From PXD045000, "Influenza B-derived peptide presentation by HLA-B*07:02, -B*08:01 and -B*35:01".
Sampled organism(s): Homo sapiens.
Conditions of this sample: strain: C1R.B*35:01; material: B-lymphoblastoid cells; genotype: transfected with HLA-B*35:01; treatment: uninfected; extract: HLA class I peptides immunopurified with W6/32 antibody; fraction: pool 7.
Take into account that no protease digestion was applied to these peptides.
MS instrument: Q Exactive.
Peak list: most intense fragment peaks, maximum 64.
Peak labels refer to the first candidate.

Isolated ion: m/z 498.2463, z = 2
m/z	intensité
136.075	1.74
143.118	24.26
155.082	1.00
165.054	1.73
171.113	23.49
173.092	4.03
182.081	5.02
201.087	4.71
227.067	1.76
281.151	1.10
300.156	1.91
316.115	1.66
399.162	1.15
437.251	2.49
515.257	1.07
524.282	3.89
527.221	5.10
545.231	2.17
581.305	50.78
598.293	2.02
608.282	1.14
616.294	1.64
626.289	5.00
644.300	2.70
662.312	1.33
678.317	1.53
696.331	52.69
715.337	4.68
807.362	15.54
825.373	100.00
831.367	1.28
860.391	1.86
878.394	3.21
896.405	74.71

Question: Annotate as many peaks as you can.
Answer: 136.08 = imm Y, 143.12 = a2, 171.11 = b2, 173.09 = internal AE-CO, 182.08 = y1, 201.09 = internal AE, 281.15 = y2, 300.16 = b3, 316.12 = internal AED, 437.25 = y3, 524.28 = y4, 581.31 = y5, 678.32 = y6-H2O, 696.33 = y6, 715.34 = b7, 807.36 = y7-H2O, 825.37 = y7, 878.39 = y8-H2O, 896.41 = y8

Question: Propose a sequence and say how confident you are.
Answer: VAEDGSRVY - 99%